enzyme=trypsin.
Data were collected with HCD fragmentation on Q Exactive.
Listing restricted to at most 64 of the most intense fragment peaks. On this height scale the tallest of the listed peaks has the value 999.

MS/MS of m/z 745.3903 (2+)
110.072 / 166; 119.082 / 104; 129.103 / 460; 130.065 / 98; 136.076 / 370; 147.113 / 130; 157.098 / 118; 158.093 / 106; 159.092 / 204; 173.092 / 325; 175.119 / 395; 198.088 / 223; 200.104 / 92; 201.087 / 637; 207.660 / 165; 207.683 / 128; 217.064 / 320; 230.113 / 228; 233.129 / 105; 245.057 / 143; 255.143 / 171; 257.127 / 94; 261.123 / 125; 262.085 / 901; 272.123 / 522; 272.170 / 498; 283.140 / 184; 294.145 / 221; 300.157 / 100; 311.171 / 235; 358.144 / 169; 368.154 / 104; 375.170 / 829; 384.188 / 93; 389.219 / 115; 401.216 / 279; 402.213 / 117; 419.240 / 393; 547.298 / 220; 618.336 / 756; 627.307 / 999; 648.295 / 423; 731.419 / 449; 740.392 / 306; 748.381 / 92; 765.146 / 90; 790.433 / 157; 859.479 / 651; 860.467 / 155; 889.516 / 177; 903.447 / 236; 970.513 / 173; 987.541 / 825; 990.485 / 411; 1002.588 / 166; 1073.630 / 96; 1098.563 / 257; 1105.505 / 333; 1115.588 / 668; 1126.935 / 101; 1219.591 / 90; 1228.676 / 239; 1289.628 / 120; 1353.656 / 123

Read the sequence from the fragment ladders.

The precursor has m/z 745.3903 and charge 2+, which gives a neutral mass of 1488.766 Da.

y series, read from the C-terminus, beginning at water plus a proton (19.018):
y1 175.119: +156.101 = R
y2 272.170: +97.051 = P
y3 419.240: +147.070 = F
y4 547.298: +128.058 = Q
y5 618.336: +71.038 = A
y6 731.419: +113.083 = L/I
y7 859.479: +128.060 = Q
y8 987.541: +128.062 = Q
y9 1115.588: +128.047 = Q
y10 1228.676: +113.088 = L/I
Last y ion to MH+: 261.10 = possibly C(+57.02) + T, or F + N, or M(+15.99) + N (order not shown)

The b ladder begins at 1.007 (a proton) and is read from the N-terminus:
b2 262.085: +261.078 = possibly C(+57.02) + T, or M(+15.99) + N (order not shown)
b3 375.170: +113.085 = L/I

These steps get as far as [261.078]LQQQLAQFPR, leaving the gaps open. Read L as L or I.

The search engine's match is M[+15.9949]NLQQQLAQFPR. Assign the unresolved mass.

M[+15.9949]N accounts for the 261.078 gap (calc. 261.078).
The whole peptide comes to 1488.751 Da, against 1488.766 measured.

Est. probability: 90%
Annotated peaks:
b2	262.085
b3	375.170
y8	987.541
y5	618.336
y9	1115.588
y7	859.479
y2	272.170
y6	731.419
y1	175.119
y3	419.240
y9-17	1098.563
y10	1228.676
b3-64	311.171
b2-64	198.088
y4	547.298
y8-17	970.513
y2-17	255.143
b3-17	358.144
b2-17	245.057
y3-17	402.213
y1-17	158.093
int(QQ)	257.127
int(AQ)	200.104